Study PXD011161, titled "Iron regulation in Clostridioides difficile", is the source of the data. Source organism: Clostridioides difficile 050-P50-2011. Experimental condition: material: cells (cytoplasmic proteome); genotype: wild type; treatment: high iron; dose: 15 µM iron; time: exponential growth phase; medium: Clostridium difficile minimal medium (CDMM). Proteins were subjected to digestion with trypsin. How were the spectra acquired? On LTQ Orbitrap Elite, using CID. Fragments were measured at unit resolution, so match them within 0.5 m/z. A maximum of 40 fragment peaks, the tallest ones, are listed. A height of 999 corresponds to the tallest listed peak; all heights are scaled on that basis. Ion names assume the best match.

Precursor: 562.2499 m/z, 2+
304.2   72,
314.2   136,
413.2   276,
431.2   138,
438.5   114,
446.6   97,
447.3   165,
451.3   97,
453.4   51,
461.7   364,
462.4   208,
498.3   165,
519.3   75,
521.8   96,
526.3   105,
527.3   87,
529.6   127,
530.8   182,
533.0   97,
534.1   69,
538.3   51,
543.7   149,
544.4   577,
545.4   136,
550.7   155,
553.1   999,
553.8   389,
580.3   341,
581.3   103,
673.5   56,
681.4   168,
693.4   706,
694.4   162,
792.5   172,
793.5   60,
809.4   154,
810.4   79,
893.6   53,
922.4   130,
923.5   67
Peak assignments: 451.3 y3 +M[Oxidation]ER; 580.3 y4 +E; 693.4 y5 +L; 792.5 y6 +V; 893.6 y7 +T; 447.3 y7 2+; 431.2 b4; 544.4 b5 +L; 673.5 b6 +E; 314.2 b3-H2O; 413.2 b4-H2O; 526.3 b5-H2O; 553.1 p-H2O 2+; 545.4 b5 13C; 581.3 y4 13C; 694.4 y5 13C; 793.5 y6 13C
Possible peptides:
1. DDTVLEM[Oxidation]ER	confident, 99%
Modifications: oxidation on M7; Molecular formula: C44H74N12O20S; Bonds covered: 5 of 8; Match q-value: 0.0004; Precursor neutral mass: 1122.485 Da